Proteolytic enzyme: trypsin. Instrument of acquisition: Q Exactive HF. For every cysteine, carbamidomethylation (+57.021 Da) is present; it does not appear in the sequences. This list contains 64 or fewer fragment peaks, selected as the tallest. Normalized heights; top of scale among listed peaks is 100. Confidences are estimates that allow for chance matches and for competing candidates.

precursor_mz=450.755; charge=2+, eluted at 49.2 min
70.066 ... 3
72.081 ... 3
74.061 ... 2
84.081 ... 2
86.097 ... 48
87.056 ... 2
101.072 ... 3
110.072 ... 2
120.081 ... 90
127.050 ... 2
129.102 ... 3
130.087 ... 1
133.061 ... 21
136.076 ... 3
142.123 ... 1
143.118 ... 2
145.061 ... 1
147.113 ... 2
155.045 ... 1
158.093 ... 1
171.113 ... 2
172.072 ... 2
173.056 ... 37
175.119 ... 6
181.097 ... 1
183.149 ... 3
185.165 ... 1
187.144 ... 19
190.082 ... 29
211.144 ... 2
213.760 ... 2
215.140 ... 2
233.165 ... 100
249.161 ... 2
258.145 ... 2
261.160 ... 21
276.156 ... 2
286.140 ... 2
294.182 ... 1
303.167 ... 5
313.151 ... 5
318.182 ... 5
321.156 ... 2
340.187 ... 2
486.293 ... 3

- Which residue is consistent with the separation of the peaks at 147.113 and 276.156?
  The observed gap, 129.043, agrees with the residue mass of glutamate (E), 129.043.

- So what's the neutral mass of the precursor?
  From (m/z − 1.00728) × 2 we get 899.495 Da.

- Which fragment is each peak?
  P immonium = 70.066; a1 = 74.061; K-NH3 immonium = 84.081; L/I immonium = 86.097; y1-H2O = 129.102; y1-NH3 = 130.087; y1 = 147.113; a2 = 187.144; b2 = 215.140; y2-H2O = 258.145; y2 = 276.156; y4 = 486.293

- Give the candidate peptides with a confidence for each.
  1. TIEAPIEK: 98%

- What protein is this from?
  Activator of Hsp90 ATPase homologue 1/2-like C-terminal domain-containing protein (BN1321_400053, A0A0U1MSK2), residues 15 to 22 (other genes whose proteins hold it: 13).

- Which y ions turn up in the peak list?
  y1, y2 and y4.